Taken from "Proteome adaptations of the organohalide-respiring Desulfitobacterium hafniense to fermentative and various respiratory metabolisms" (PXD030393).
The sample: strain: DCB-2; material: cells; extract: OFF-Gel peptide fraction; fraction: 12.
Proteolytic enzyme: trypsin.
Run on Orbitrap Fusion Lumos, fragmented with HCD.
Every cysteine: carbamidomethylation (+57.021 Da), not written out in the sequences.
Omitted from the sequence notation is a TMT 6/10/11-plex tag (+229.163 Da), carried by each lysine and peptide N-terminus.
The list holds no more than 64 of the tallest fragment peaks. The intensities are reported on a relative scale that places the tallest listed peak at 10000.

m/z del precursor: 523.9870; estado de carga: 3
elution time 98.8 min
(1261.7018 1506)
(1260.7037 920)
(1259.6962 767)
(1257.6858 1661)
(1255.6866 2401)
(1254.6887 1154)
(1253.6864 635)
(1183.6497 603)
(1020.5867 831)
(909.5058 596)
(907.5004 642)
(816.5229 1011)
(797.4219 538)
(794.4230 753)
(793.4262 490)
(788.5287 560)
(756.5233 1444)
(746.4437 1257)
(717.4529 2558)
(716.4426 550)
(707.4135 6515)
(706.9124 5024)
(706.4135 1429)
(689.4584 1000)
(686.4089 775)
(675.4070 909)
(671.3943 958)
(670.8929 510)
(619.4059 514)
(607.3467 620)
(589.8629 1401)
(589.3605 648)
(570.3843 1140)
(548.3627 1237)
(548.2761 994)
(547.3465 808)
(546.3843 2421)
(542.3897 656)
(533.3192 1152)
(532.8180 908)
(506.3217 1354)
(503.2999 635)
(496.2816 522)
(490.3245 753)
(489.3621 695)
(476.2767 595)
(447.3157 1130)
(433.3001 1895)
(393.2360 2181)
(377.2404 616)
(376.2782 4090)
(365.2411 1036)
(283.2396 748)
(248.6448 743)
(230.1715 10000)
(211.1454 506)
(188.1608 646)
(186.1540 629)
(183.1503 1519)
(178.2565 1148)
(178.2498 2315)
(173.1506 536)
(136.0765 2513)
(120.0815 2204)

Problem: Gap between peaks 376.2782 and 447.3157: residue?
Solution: Gap 71.0375: alanine (A), residue mass 71.0371.

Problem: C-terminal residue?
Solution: Lysine (K).

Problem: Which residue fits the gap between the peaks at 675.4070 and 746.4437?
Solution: The spacing comes out at 71.0367. That corresponds to alanine (A), residue mass 71.0371.

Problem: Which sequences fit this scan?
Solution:
1) FLGQAYLTAK | firm, 99%

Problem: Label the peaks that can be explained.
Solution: 376.2782 (y1), 447.3157 (y2), 548.3627 (y3), 377.2404 (b1), 490.3245 (b2), 547.3465 (b3), 675.4070 (b4), 746.4437 (b5), 909.5058 (b6), 503.2999 (y7-H2O++), 120.0815 (imm F), 136.0765 (imm Y), 230.1715 (whole tag)

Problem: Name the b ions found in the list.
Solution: b1, b2, b3, b4, b5 and b6.

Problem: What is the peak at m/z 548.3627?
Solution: m/z 548.3627 is y3: the last 3 residues (TAK), charge 1+.